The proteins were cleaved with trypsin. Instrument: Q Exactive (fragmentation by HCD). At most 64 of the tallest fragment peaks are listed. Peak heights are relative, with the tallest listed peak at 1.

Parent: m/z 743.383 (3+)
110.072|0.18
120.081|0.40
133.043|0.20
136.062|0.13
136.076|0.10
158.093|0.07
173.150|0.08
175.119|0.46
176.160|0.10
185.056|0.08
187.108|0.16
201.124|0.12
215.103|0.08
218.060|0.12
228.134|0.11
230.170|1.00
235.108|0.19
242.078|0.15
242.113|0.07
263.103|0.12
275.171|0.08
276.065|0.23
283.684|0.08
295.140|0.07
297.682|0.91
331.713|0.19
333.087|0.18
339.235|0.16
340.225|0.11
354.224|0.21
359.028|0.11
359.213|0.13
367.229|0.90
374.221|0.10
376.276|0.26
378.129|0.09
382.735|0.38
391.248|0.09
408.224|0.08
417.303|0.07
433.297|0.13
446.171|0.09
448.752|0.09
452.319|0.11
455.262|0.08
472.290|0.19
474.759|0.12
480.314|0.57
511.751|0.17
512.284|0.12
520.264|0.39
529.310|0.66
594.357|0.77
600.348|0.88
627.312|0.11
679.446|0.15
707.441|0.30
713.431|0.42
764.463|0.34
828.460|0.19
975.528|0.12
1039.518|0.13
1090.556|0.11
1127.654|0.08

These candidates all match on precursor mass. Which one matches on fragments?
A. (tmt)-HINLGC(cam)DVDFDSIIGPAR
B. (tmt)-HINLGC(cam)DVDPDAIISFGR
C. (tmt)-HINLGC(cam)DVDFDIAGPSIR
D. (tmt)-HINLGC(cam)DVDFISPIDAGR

Final answer: C, (tmt)-HINLGC(cam)DVDFDIAGPSIR. Ion types: b and y; matched: 16 for A, 14 for B, 19 for C and 15 for D.

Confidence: 99%
Ion assignments: Imm-H at 110.072 | Imm-F at 120.081 | Imm-C(cam) at 133.043 | y(1)-NH3 at 158.093 | y(1) at 175.119 | internal DV-CO at 187.108 | internal SI at 201.124 | internal DV at 215.103 | internal GC(cam) at 218.060 | y(4)-NH3++ at 228.134 | whole tag at 230.170 | internal DF-CO at 235.108 | internal GPS at 242.113 | internal DF at 263.103 | internal C(cam)D at 276.065 | b(3)++ at 297.682 | internal GC(cam)D at 333.087 | a(1) at 339.235 | b(4)++ at 354.224 | b(1) at 367.229 | b(5)-NH3++ at 374.221 | internal DFD at 378.129 | b(5)++ at 382.735 | internal LGC(cam)D at 446.171 | a(2) at 452.319 | y(4)-NH3 at 455.262 | y(4) at 472.290 | b(2) at 480.314 | b(7)-NH3++ at 511.751 | y(5)-NH3 at 512.284 | b(7)++ at 520.264 | y(5) at 529.310 | b(3) at 594.357 | y(6) at 600.348 | b(9)++ at 627.312 | a(4) at 679.446 | b(4) at 707.441 | y(7) at 713.431 | b(5) at 764.463 | y(8) at 828.460 | y(9) at 975.528 | b(7) at 1039.518 | y(10) at 1090.556